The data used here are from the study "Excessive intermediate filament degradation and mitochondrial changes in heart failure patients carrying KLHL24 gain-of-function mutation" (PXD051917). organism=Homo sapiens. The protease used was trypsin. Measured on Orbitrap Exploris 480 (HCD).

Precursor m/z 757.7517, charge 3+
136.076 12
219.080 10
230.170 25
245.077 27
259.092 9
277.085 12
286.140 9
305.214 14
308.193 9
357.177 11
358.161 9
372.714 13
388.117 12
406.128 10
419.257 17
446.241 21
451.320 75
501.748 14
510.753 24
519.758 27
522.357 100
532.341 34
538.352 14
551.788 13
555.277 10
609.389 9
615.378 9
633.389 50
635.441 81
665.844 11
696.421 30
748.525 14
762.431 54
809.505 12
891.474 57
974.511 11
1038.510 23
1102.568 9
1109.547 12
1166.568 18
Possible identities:
* [+304.2071]-NLTEEM[+15.9949]AGLDEIIAK[+304.2071] - 99%
Theoretical neutral mass: 2270.2325 Da
Precursor mass error: +0.3 ppm
Intensity explained: 74%
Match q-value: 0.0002
Fragment annotation: M[+15.9949]A internal 219.080, DE internal 245.077, EE internal 259.092, EM[+15.9949] internal 277.085, GLD internal 286.140, cleaved tag 305.214, AGLD internal 357.177, LDE internal 358.161, EEM[+15.9949]-H2O internal 388.117, EEM[+15.9949] internal 406.128, b1 419.257, y1 451.320, y2 522.357, b2 532.341, b3-H2O 615.378, b3 633.389, y3 635.441, y4 748.525, b4 762.431, b5 891.474, b6-CH4SO 974.511, b6 1038.510, b8-CH4SO 1102.568, b7 1109.547, b8 1166.568